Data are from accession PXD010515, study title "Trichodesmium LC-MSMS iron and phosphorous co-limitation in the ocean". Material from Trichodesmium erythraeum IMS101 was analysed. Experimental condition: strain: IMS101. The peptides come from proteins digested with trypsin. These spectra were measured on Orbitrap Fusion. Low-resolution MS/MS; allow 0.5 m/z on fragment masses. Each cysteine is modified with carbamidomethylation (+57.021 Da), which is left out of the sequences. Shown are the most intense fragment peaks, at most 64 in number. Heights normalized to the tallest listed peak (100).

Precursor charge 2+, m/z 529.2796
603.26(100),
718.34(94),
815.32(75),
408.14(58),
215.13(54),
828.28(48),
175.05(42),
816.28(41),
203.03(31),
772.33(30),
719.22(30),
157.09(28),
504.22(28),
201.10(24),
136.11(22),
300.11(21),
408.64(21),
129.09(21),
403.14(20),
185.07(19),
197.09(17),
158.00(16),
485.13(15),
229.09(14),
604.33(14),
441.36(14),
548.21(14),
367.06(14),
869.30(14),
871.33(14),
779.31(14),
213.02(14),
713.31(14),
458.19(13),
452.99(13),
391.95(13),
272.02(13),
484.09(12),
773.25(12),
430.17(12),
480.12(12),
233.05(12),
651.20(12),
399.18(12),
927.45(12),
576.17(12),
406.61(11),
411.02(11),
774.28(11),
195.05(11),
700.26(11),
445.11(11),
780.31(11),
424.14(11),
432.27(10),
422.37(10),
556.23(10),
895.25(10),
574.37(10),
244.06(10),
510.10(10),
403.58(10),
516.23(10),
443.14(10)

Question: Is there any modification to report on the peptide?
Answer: The answer is no.

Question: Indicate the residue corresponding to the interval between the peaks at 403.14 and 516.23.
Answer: The peaks are 113.09 apart, matching leucine or isoleucine (L/I) with residue mass 113.08.

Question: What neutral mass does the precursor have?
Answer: It comes to 1056.545 Da, via (m/z − 1.00728) × 2.

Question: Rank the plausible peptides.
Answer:
* EIPDSIVER (prob. 0.99)

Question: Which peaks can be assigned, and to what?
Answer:
y5 603.26
y6 718.34
y7 815.32
y7++ 408.14
a2 215.13
y1 175.05
y7 13C 816.28
y6 13C 719.22
y3 403.14
y5 13C 604.33
y6-H2O 700.26
y4 516.23

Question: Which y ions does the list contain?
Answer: y1, y3, y4, y5, y6 and y7.